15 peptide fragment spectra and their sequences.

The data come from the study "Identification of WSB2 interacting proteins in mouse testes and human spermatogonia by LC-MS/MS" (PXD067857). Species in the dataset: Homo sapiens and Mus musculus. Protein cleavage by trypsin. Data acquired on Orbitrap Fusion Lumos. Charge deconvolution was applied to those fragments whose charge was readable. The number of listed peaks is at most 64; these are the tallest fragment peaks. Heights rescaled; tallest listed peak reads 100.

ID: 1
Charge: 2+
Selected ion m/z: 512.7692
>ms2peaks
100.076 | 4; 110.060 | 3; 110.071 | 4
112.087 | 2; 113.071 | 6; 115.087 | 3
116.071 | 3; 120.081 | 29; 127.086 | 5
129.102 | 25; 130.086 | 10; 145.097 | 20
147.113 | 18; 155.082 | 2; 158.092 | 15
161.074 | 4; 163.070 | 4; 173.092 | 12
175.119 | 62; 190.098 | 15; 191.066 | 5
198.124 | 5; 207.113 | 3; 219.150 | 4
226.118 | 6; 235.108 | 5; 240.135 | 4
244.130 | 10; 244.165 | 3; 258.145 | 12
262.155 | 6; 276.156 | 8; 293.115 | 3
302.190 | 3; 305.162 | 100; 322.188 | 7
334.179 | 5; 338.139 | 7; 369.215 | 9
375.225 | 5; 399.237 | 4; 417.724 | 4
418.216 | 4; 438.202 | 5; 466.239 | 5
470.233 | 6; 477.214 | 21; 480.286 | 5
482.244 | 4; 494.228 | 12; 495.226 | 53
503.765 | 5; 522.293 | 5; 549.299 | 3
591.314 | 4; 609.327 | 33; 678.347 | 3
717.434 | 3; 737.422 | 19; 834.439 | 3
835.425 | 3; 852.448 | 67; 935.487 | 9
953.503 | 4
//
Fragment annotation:
| m/z | ion |
|---|---|
| 120.081 | immonium F |
| 129.102 | y(1)-H2O |
| 130.086 | y(1)-NH3 |
| 145.097 | a(2) |
| 147.113 | y(1) |
| 155.082 | b(2)-H2O |
| 173.092 | b(2) |
| 207.113 | SF-CO internal |
| 235.108 | SF internal |
| 244.130 | DK internal |
| 258.145 | y(2)-H2O |
| 276.156 | y(2) |
| 334.179 | SFV internal |
| 369.215 | y(6)++ |
| 375.225 | y(3) |
| 417.724 | y(7)-H2O++ |
| 418.216 | y(7)-NH3++ |
| 503.765 | parent-H2O++ |
| 522.293 | y(4) |
| 591.314 | y(5)-H2O |
| 609.327 | y(5) |
| 737.422 | y(6) |
| 834.439 | y(7)-H2O |
| 835.425 | y(7)-NH3 |
| 852.448 | y(7) |
| 935.487 | y(8)-H2O |
| 953.503 | y(8) |
What it could be:
1. ATDKSFVEK (high)
Elemental formula: C45H73N11O16
Calculated monoisotopic mass: 1023.5237 Da
Precursor mass error: +0.2 ppm
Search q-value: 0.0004
Precursor neutral mass: 1023.524 Da

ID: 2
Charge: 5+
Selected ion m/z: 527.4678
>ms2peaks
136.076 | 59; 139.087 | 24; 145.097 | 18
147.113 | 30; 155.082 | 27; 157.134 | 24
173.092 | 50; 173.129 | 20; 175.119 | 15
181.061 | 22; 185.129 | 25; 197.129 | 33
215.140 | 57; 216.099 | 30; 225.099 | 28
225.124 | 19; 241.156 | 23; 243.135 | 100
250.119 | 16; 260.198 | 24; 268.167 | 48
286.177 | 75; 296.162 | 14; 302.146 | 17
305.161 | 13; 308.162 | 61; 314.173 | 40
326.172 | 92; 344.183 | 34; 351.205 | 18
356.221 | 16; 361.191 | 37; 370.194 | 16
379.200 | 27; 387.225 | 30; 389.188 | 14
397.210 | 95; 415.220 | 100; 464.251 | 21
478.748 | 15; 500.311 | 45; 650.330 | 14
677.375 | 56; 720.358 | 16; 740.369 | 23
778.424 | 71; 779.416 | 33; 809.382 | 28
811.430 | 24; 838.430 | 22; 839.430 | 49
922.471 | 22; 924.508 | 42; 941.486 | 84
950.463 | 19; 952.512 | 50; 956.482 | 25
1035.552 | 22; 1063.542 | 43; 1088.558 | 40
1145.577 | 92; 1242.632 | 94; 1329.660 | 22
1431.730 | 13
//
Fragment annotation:
| m/z | ion |
|---|---|
| 136.076 | immonium Y |
| 147.113 | y(1) |
| 216.099 | b(2) |
| 464.251 | y(4) |
| 677.375 | y(6) |
| 778.424 | y(7) |
| 941.486 | y(8) |
| 1088.558 | y(9) |
| 1145.577 | y(10) |
| 1242.632 | y(11) |
| 1329.660 | y(12) |
What it could be:
1. SQEEERPVVIHSPGFYTGRPGYK (fairly high)
Elemental formula: C118H177N33O36
Calculated monoisotopic mass: 2632.3034 Da
Precursor mass error: -0.3 ppm
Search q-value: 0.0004
Species: Mus musculus
Precursor neutral mass: 2632.303 Da

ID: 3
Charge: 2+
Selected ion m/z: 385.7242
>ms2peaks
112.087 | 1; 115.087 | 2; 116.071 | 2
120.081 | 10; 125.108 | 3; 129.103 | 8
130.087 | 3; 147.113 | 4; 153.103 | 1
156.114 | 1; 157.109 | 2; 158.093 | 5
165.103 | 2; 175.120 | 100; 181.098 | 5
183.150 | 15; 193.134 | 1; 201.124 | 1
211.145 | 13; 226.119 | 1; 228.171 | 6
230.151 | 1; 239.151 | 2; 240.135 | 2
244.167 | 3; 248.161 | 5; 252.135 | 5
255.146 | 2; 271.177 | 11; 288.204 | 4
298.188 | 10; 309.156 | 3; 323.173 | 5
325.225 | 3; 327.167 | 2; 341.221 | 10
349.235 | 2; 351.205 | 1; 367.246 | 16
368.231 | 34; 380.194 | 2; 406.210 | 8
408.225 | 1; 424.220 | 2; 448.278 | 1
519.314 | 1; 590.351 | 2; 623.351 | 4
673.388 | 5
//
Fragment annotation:
| m/z | ion |
|---|---|
| 129.103 | y(1)-H2O |
| 130.087 | y(1)-NH3 |
| 147.113 | y(1) |
| 226.119 | b(2) |
| 230.151 | y(2)-H2O |
| 248.161 | y(2) |
| 323.173 | b(3) |
| 406.210 | b(4)-H2O |
| 424.220 | b(4) |
| 448.278 | y(4) |
What it could be:
1. QPPTVTK (fairly high)
Elemental formula: C34H59N9O11
Calculated monoisotopic mass: 769.4334 Da
Precursor mass error: +0.6 ppm
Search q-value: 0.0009
Precursor neutral mass: 769.434 Da

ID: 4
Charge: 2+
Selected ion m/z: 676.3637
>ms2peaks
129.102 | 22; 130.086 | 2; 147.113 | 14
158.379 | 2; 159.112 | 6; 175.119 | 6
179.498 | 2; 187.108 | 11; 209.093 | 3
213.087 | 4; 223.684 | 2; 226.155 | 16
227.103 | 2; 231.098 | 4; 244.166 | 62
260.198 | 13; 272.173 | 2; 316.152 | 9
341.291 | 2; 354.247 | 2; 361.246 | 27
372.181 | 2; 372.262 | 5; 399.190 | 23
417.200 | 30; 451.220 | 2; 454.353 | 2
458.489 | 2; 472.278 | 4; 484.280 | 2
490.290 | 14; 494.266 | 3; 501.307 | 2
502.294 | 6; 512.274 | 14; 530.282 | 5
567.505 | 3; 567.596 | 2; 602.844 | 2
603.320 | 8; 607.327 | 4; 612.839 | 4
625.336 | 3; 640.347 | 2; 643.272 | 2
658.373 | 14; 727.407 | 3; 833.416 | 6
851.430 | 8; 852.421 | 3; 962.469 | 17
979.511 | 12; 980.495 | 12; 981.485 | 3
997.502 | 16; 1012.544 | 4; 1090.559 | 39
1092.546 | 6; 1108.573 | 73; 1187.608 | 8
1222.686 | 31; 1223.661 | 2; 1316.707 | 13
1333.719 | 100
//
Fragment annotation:
| m/z | ion |
|---|---|
| 129.102 | y(1)-H2O |
| 130.086 | y(1)-NH3 |
| 147.113 | y(1) |
| 209.093 | b(2)-H2O |
| 226.155 | y(2)-H2O |
| 227.103 | b(2) |
| 244.166 | y(2) |
| 372.262 | y(3) |
| 451.220 | b(4)-H2O |
| 484.280 | y(4)-NH3 |
| 501.307 | y(4) |
| 602.844 | y(10)-H2O++ |
| 603.320 | b(10)++ |
| 607.327 | b(5)-H2O |
| 625.336 | b(5) |
| 727.407 | y(6) |
| 833.416 | b(7)-H2O |
| 851.430 | b(7) |
| 962.469 | b(8)-H2O |
| 1012.544 | y(8) |
| 1090.559 | b(9)-H2O |
| 1108.573 | b(9) |
| 1187.608 | b(10)-H2O |
| 1222.686 | y(10) |
What it could be:
1. EPIERPEEKPK (high)
Elemental formula: C59H98N16O20
Calculated monoisotopic mass: 1350.7143 Da
Precursor mass error: -1.1 ppm
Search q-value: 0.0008
Species: Homo sapiens
Precursor neutral mass: 1350.713 Da

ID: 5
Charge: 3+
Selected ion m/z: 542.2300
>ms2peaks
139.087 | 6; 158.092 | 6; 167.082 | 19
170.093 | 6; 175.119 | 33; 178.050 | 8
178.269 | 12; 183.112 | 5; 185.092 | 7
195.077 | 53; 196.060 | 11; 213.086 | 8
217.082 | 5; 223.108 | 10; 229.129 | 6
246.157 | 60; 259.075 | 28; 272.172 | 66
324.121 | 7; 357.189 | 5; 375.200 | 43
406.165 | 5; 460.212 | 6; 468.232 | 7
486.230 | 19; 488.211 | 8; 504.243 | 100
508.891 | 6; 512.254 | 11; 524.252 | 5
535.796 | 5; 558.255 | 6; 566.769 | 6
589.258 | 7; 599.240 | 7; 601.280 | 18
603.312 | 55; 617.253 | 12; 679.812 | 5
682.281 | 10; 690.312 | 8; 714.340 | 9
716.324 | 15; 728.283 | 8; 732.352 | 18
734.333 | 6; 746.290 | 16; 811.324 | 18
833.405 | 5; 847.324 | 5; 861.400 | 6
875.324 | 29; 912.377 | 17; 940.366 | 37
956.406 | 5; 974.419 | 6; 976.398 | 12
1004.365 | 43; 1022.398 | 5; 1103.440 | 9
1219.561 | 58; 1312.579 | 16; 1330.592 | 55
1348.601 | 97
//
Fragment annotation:
| m/z | ion |
|---|---|
| 158.092 | y(1)-NH3 |
| 175.119 | y(1) |
| 213.086 | b(2)-CH4SO |
| 217.082 | ES internal |
| 229.129 | y(2)-NH3 |
| 246.157 | y(2) |
| 259.075 | b(2)-H2O |
| 357.189 | y(3)-H2O |
| 375.200 | y(3) |
| 486.230 | y(4)-H2O |
| 488.211 | ESRD internal |
| 504.243 | y(4) |
| 558.255 | y(9)-NH3++ |
| 566.769 | y(9)++ |
| 601.280 | y(10)-H2O++ |
| 603.312 | y(5) |
| 714.340 | y(6)-H2O |
| 732.352 | y(6) |
| 861.400 | y(7) |
| 875.324 | b(7)-H2O |
| 1004.365 | b(8)-H2O |
| 1103.440 | b(9)-H2O |
| 1219.561 | y(10) |
| 1330.592 | y(11)-H2O |
| 1348.601 | y(11) |
What it could be:
1. EM[Oxidation]ESRDEEVEEAR (high)
Elemental formula: C62H101N19O30S
Calculated monoisotopic mass: 1623.6682 Da
Precursor mass error: -0.0 ppm
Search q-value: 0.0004
Precursor neutral mass: 1623.668 Da

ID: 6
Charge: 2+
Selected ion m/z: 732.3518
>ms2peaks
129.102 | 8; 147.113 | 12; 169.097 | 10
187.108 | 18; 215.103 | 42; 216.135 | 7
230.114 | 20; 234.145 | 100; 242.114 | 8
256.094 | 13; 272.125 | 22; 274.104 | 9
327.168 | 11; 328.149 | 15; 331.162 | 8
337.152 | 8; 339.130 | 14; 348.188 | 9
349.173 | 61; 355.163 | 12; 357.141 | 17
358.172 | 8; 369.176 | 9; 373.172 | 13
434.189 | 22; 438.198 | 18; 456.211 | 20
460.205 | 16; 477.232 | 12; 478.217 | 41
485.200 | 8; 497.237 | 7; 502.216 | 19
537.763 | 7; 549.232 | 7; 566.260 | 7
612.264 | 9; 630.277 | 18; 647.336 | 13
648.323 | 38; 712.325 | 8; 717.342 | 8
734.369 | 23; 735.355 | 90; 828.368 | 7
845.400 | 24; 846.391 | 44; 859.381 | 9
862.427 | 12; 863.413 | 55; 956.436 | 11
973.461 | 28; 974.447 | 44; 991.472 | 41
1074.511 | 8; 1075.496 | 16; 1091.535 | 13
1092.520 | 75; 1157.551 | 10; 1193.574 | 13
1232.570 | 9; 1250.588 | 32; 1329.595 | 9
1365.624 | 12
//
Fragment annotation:
| m/z | ion |
|---|---|
| 129.102 | y(1)-H2O |
| 147.113 | y(1) |
| 187.108 | a(2) |
| 215.103 | b(2) |
| 216.135 | y(2)-H2O |
| 234.145 | y(2) |
| 256.094 | DGT-H2O internal |
| 272.125 | b(3) |
| 274.104 | DGT internal |
| 331.162 | y(3)-NH3 |
| 348.188 | y(3) |
| 355.163 | b(4)-H2O |
| 358.172 | TQQ internal |
| 373.172 | b(4) |
| 456.211 | b(5)-H2O |
| 460.205 | y(4)-NH3 |
| 477.232 | y(4) |
| 537.763 | y(10)-NH3++ |
| 647.336 | y(6) |
| 712.325 | b(7)-H2O |
| 717.342 | y(7)-NH3 |
| 734.369 | y(7) |
| 845.400 | y(8)-NH3 |
| 862.427 | y(8) |
| 973.461 | y(9)-NH3 |
| 1074.511 | y(10)-NH3 |
| 1091.535 | y(10) |
| 1232.570 | y(12)-NH3 |
What it could be:
1. VDGTTQQSGIENSK (high)
Elemental formula: C58H98N18O26
Calculated monoisotopic mass: 1462.6900 Da
Precursor mass error: -0.6 ppm
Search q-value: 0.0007
Precursor neutral mass: 1462.689 Da

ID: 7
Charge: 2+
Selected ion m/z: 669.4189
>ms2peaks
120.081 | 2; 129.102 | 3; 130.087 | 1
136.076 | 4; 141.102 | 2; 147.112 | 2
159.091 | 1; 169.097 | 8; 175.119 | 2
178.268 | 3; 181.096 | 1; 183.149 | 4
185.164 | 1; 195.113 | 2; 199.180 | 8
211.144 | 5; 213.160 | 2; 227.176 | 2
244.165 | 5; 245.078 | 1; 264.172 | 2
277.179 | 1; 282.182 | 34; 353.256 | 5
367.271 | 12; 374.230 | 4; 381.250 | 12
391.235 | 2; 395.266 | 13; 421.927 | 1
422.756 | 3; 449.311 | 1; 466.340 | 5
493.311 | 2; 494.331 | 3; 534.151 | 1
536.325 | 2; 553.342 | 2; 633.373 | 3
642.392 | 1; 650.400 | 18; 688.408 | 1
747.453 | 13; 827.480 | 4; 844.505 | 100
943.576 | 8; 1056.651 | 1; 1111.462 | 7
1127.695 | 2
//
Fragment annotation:
| m/z | ion |
|---|---|
| 141.102 | PA-CO internal |
| 169.097 | PA internal |
| 175.119 | y(1) |
| 183.149 | a(2) |
| 185.164 | LV-CO internal |
| 195.113 | PP internal |
| 211.144 | b(2) |
| 213.160 | LV internal |
| 264.172 | b(3)-H2O |
| 282.182 | b(3) |
| 367.271 | a(4) |
| 374.230 | y(7)++ |
| 381.250 | PALV internal |
| 391.235 | VPPP internal |
| 395.266 | b(4) |
| 422.756 | y(8)++ |
| 466.340 | a(5) |
| 494.331 | b(5) |
| 536.325 | y(5)-NH3 |
| 553.342 | y(5) |
| 633.373 | y(6)-NH3 |
| 650.400 | y(6) |
| 747.453 | y(7) |
| 827.480 | y(8)-NH3 |
| 844.505 | y(8) |
| 943.576 | y(9) |
| 1056.651 | y(10) |
| 1127.695 | y(11) |
What it could be:
1. LPALVPPPPPALR (high)
Elemental formula: C65H108N16O14
Calculated monoisotopic mass: 1336.8231 Da
Precursor mass error: +0.1 ppm
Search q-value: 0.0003
Species: Mus musculus
Precursor neutral mass: 1336.823 Da

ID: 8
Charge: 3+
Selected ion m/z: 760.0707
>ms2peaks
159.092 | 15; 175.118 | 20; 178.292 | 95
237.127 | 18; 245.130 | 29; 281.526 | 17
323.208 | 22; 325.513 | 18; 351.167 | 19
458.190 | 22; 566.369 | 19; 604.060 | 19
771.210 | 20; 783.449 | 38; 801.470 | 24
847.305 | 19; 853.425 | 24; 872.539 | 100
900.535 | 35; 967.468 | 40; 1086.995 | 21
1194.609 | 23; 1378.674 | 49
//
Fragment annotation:
| m/z | ion |
|---|---|
| 159.092 | immonium W |
| 175.118 | y(1) |
| 783.449 | b(7)-H2O |
| 801.470 | b(7) |
| 853.425 | y(6) |
| 872.539 | a(8) |
| 900.535 | b(8) |
| 967.468 | y(7) |
| 1194.609 | y(9) |
| 1378.674 | y(11) |
What it could be:
1. RLFPTVSVPSNLNYSEWLR (fairly high)
Elemental formula: C105H160N28O29
Calculated monoisotopic mass: 2277.1906 Da
Precursor mass error: -0.1 ppm
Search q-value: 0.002
Precursor neutral mass: 2277.190 Da

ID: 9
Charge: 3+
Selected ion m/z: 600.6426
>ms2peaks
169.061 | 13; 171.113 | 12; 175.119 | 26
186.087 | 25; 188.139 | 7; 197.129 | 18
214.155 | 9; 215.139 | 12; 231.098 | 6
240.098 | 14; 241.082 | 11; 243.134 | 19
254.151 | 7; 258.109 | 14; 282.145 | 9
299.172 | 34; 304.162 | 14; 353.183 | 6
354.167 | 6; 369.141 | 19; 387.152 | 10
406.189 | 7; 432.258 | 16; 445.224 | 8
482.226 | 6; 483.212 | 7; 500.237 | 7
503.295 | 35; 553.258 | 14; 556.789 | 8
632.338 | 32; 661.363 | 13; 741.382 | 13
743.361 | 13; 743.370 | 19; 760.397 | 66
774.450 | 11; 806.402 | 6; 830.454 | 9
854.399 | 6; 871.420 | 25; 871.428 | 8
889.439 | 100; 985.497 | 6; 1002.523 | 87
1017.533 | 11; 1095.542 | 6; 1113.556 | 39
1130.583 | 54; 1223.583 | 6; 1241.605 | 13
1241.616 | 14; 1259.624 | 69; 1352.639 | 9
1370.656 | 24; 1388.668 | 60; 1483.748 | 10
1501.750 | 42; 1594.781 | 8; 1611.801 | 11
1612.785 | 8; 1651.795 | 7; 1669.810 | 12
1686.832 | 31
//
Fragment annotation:
| m/z | ion |
|---|---|
| 171.113 | b(2) |
| 175.119 | y(1) |
| 186.087 | GQ internal |
| 215.139 | LE-CO internal |
| 240.098 | EQ-H2O internal |
| 243.134 | LE internal |
| 258.109 | EQ internal |
| 282.145 | b(3)-NH3 |
| 299.172 | b(3) |
| 304.162 | y(2) |
| 369.141 | EEQ-H2O internal |
| 387.152 | EEQ internal |
| 432.258 | y(3) |
| 445.224 | y(7)++ |
| 500.237 | QLEE internal |
| 503.295 | y(4) |
| 556.789 | y(9)-H2O++ |
| 632.338 | y(5) |
| 743.370 | y(6)-NH3 |
| 760.397 | y(6) |
| 806.402 | y(13)-H2O++ |
| 871.428 | y(7)-H2O |
| 889.439 | y(7) |
| 985.497 | y(8)-NH3 |
| 1002.523 | y(8) |
| 1113.556 | y(9)-NH3 |
| 1130.583 | y(9) |
| 1241.616 | y(10)-H2O |
| 1259.624 | y(10) |
| 1370.656 | y(11)-H2O |
| 1388.668 | y(11) |
| 1483.748 | y(12)-H2O |
| 1501.750 | y(12) |
| 1611.801 | y(13)-H2O |
| 1612.785 | y(13)-NH3 |
| 1669.810 | y(14)-NH3 |
| 1686.832 | y(14) |
What it could be:
1. IGQLEEQLEQEAKER (high)
Elemental formula: C75H126N22O29
Calculated monoisotopic mass: 1798.9061 Da
Precursor mass error: -0.1 ppm
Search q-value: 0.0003
Precursor neutral mass: 1798.906 Da

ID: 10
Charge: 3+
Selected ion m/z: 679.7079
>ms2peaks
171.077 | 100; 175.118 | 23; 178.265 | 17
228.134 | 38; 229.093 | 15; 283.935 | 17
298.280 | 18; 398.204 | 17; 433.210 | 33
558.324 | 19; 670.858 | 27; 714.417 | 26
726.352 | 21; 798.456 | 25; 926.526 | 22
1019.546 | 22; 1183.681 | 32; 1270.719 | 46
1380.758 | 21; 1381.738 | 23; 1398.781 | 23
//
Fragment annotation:
| m/z | ion |
|---|---|
| 171.077 | b(1) |
| 228.134 | VQ internal |
| 398.204 | b(3) |
| 558.324 | y(6) |
| 1183.681 | y(12) |
| 1270.719 | y(13) |
| 1380.758 | y(14)-H2O |
| 1381.738 | y(14)-NH3 |
| 1398.781 | y(14) |
What it could be:
1. [Acetyl]-QVQLQQSGAELVRPGASVK (fairly high)
Elemental formula: C87H149N27O29
Calculated monoisotopic mass: 2036.1015 Da
Precursor mass error: +0.2 ppm
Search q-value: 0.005
Precursor neutral mass: 2036.102 Da

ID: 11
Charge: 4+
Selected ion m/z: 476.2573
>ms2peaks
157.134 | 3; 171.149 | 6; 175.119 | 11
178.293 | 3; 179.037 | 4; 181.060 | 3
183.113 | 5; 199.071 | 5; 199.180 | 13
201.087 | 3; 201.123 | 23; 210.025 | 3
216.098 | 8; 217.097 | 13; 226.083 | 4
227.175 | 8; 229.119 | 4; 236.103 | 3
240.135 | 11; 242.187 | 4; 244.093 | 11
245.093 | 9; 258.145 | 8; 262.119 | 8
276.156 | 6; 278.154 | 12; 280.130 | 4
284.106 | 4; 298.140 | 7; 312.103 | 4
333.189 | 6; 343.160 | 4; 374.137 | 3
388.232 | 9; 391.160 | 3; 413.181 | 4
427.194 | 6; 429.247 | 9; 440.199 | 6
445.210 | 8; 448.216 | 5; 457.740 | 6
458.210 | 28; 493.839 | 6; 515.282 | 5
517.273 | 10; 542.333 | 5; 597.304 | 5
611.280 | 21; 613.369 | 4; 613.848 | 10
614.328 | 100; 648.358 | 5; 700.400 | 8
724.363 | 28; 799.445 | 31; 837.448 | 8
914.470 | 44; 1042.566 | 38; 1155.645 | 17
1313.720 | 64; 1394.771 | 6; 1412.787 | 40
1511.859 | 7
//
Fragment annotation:
| m/z | ion |
|---|---|
| 175.119 | y(1) |
| 201.123 | EV-CO internal |
| 216.098 | NE-CO internal |
| 226.083 | NE-H2O internal |
| 229.119 | EV internal |
| 240.135 | VSA-H2O internal |
| 242.187 | LK internal |
| 244.093 | NE internal |
| 245.093 | b(2)-NH3 |
| 258.145 | VSA internal |
| 262.119 | b(2) |
| 343.160 | NEV internal |
| 374.137 | b(3)-NH3 |
| 388.232 | y(3) |
| 391.160 | b(3) |
| 429.247 | KDGK internal |
| 457.740 | y(8)++ |
| 517.273 | y(4) |
| 597.304 | y(5)-NH3 |
| 613.848 | y(11)++ |
| 614.328 | y(5) |
| 648.358 | y(12)-H2O++ |
| 799.445 | y(7) |
| 914.470 | y(8) |
| 1042.566 | y(9) |
| 1155.645 | y(10) |
| 1313.720 | y(12) |
| 1394.771 | y(13)-H2O |
| 1412.787 | y(13) |
| 1511.859 | y(14) |
What it could be:
1. FNEVVSALKDGKPEVNR (high)
Elemental formula: C83H136N24O27
Calculated monoisotopic mass: 1901.0007 Da
Precursor mass error: -0.3 ppm
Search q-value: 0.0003
Species: Mus musculus
Precursor neutral mass: 1901.000 Da

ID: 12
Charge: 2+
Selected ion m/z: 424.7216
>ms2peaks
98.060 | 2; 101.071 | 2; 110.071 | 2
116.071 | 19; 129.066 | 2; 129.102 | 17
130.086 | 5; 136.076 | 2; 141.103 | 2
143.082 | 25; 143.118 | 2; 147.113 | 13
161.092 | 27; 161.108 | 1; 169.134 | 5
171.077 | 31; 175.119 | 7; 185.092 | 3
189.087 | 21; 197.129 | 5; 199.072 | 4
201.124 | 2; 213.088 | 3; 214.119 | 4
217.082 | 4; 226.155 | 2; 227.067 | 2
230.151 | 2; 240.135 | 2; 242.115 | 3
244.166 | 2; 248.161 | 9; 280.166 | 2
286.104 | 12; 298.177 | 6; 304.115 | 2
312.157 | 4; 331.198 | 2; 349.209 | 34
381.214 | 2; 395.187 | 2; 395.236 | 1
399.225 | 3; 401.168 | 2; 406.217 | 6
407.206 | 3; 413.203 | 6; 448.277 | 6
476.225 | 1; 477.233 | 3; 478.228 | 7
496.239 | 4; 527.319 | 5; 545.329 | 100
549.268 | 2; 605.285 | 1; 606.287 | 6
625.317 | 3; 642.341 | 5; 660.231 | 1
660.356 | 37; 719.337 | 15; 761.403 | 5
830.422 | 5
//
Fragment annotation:
| m/z | ion |
|---|---|
| 129.102 | y(1)-H2O |
| 130.086 | y(1)-NH3 |
| 147.113 | y(1) |
| 161.092 | a(2) |
| 169.134 | PV-CO internal |
| 171.077 | b(2)-H2O |
| 185.092 | DP-CO internal |
| 189.087 | b(2) |
| 197.129 | PV internal |
| 199.072 | TD-H2O internal |
| 201.124 | VT internal |
| 213.088 | DP internal |
| 217.082 | TD internal |
| 230.151 | y(2)-H2O |
| 248.161 | y(2) |
| 280.166 | PVT-H2O internal |
| 286.104 | b(3)-H2O |
| 298.177 | PVT internal |
| 304.115 | b(3) |
| 312.157 | DPV internal |
| 331.198 | y(3)-H2O |
| 349.209 | y(3) |
| 399.225 | PVTT internal |
| 401.168 | b(4) |
| 413.203 | TDPV internal |
| 448.277 | y(4) |
| 527.319 | y(5)-H2O |
| 545.329 | y(5) |
| 642.341 | y(6)-H2O |
| 660.356 | y(6) |
| 761.403 | y(7) |
What it could be:
1. STDPVTTK (high)
Elemental formula: C35H61N9O15
Calculated monoisotopic mass: 847.4287 Da
Precursor mass error: -0.1 ppm
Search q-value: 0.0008
Species: Homo sapiens
Precursor neutral mass: 847.429 Da

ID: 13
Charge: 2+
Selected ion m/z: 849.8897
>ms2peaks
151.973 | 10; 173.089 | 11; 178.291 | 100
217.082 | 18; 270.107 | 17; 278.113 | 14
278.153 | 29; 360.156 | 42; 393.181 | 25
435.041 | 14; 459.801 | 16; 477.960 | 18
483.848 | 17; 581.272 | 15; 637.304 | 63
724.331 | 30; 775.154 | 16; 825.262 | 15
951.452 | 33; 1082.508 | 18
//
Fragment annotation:
| m/z | ion |
|---|---|
| 173.089 | a(2) |
| 217.082 | SE internal |
| 270.107 | b(3)-H2O |
| 278.153 | y(2) |
| 360.156 | PFD internal |
| 393.181 | y(3) |
| 637.304 | y(5) |
| 724.331 | y(6) |
| 951.452 | y(8) |
| 1082.508 | y(9) |
What it could be:
1. EASESLMNLSPFDMK (fairly high)
Elemental formula: C72H115N17O26S2
Calculated monoisotopic mass: 1697.7641 Da
Precursor mass error: +0.5 ppm
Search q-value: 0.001
Precursor neutral mass: 1697.765 Da

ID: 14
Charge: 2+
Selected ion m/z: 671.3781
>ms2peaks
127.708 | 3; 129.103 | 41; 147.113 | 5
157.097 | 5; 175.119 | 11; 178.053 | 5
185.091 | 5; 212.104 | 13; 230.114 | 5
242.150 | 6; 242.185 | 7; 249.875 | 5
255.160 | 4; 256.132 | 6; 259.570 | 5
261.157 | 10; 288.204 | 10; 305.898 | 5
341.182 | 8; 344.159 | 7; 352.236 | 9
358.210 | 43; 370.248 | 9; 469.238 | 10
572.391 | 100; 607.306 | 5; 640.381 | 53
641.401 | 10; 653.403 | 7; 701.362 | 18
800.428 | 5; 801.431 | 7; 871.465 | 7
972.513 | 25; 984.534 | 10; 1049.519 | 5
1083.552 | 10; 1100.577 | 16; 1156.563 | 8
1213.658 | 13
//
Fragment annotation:
| m/z | ion |
|---|---|
| 129.103 | y(1)-H2O |
| 147.113 | y(1) |
| 212.104 | PN internal |
| 230.114 | QT internal |
| 242.150 | LQ internal |
| 242.185 | b(2) |
| 261.157 | y(2) |
| 341.182 | y(3)-NH3 |
| 344.159 | SQQ internal |
| 352.236 | b(3)-H2O |
| 358.210 | y(3) |
| 370.248 | b(3) |
| 469.238 | y(4)-NH3 |
| 641.401 | b(6) |
| 701.362 | y(6) |
| 800.428 | y(7) |
| 871.465 | y(8) |
| 972.513 | y(9) |
| 1083.552 | y(10)-NH3 |
| 1100.577 | y(10) |
| 1213.658 | y(11) |
What it could be:
1. KLQTAVSQQPNK (high)
Elemental formula: C57H100N18O19
Calculated monoisotopic mass: 1340.7412 Da
Precursor mass error: +0.3 ppm
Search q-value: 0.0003
Species: Mus musculus
Precursor neutral mass: 1340.742 Da

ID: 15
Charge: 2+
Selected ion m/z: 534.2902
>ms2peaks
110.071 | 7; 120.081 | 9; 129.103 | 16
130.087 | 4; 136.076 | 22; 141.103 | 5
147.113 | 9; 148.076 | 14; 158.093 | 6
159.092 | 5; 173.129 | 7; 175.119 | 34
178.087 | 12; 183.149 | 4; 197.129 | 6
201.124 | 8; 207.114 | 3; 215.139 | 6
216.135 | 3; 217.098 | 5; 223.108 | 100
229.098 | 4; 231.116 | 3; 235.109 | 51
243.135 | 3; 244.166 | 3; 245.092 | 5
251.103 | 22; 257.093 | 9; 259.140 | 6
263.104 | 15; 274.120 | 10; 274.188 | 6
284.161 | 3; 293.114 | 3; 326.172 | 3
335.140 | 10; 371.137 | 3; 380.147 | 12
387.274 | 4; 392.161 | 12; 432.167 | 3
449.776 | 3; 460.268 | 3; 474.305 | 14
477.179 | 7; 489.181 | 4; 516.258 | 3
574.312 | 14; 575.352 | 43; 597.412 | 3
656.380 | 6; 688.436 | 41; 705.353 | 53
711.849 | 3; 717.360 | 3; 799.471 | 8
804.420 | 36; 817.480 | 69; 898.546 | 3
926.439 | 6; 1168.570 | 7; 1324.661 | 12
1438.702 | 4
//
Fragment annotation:
| m/z | ion |
|---|---|
| 136.076 | immonium Y |
| 158.093 | y(1)-NH3 |
| 173.129 | SL-CO internal |
| 175.119 | y(1) |
| 197.129 | IT-H2O internal |
| 201.124 | SL internal |
| 215.139 | IT internal |
| 223.108 | a(2) |
| 243.135 | EI internal |
| 251.103 | b(2) |
| 274.188 | y(2) |
| 293.114 | YE internal |
| 380.147 | b(3) |
| 387.274 | y(3) |
| 474.305 | y(4) |
| 575.352 | y(5) |
| 688.436 | y(6) |
| 799.471 | y(7)-H2O |
| 817.480 | y(7) |
What it could be:
1. SYEITSLVR (high)
Elemental formula: C47H78N12O16
Calculated monoisotopic mass: 1066.5659 Da
Precursor mass error: -0.0 ppm
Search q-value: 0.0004
Species: Mus musculus
Precursor neutral mass: 1066.566 Da